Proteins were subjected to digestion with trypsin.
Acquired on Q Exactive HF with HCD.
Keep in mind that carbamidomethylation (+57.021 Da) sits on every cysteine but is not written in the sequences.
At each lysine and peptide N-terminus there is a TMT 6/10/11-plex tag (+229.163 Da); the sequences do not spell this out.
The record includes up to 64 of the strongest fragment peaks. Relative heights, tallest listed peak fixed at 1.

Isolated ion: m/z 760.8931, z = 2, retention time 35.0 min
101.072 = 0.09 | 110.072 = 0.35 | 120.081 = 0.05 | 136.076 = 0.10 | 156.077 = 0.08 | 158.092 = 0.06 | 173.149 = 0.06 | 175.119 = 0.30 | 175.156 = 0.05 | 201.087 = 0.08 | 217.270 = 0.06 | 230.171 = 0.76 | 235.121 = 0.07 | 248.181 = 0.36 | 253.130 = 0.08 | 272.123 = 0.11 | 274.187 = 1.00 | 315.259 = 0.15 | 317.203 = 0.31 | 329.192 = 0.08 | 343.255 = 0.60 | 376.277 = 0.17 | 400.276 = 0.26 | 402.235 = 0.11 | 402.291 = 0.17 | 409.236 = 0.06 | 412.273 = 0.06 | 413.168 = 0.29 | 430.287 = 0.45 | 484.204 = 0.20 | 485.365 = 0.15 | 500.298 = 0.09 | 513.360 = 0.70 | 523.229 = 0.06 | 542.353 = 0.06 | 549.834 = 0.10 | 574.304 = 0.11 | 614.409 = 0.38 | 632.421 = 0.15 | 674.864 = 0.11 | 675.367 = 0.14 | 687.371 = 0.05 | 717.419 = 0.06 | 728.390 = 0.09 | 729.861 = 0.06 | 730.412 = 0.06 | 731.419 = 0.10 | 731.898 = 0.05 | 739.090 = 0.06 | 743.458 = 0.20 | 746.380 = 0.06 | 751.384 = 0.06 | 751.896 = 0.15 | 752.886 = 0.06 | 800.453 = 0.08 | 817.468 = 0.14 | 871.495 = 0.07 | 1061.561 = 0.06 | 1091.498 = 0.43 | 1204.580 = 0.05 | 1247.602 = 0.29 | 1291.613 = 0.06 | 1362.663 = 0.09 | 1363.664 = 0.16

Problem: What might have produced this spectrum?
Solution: SIPCIACTDVR (0.99)

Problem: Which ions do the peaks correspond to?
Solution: 158.09 = y1-NH3; 175.12 = y1; 230.17 = tag ion; 274.19 = y2; 317.20 = b1; 402.29 = a2; 412.27 = b2-H2O; 430.29 = b2; 687.37 = b4; 800.45 = b5; 871.50 = b6; 1091.50 = y9; 1204.58 = y10; 1247.60 = b9

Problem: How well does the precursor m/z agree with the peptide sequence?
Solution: Since the calculated m/z is 760.8918, the error works out to +1.8 ppm.

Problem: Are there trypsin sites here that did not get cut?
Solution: No, none.

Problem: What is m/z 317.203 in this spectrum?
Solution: m/z 317.203, ion b1, the first residue (S), charge 1+.

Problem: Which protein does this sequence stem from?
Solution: E3 ubiquitin-protein ligase parkin (Prkn, Q9JK66), residues 235 to 245 (shared; other genes: 1).